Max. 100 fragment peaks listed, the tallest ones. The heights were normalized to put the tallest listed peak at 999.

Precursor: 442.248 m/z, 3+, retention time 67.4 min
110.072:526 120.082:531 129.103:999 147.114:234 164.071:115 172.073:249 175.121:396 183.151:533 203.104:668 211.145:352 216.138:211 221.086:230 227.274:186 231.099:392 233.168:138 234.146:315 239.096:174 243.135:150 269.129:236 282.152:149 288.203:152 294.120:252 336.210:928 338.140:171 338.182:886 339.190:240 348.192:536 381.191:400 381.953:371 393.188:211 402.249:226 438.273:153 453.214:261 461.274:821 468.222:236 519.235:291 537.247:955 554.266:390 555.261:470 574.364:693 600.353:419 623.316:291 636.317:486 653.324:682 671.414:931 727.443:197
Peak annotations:
- 110.072: imm. H
- 129.103: y1-H2O
- 147.114: y1
- 183.151: int PL-CO
- 211.145: int PL
- 216.138: a2
- 234.146: y2
- 269.129: b5-H2O²⁺
- 336.210: y6²⁺
- 348.192: y3
- 381.191: b3
- 438.273: int PLLN
- 461.274: y4
- 468.222: b4
- 537.247: b5-H2O
- 555.261: b5
- 574.364: y5
- 636.317: b6-H2O
- 671.414: y6
Candidate: [Carbamidomethyl]-SVHSSVPLLNSK - low, 55% or SVH[Carbamidomethyl]SSVPLLNSK - very low, 15% or none of these - very low, 30%

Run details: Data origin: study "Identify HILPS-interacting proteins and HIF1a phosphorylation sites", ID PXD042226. Organism: Homo sapiens. Recorded for this sample: material: RNA pull-down eluate; treatment: bait: biotinylated antisense HILPS RNA (control). Protease for the digest: trypsin. Fragment spectra were generated by HCD and measured on Q Exactive.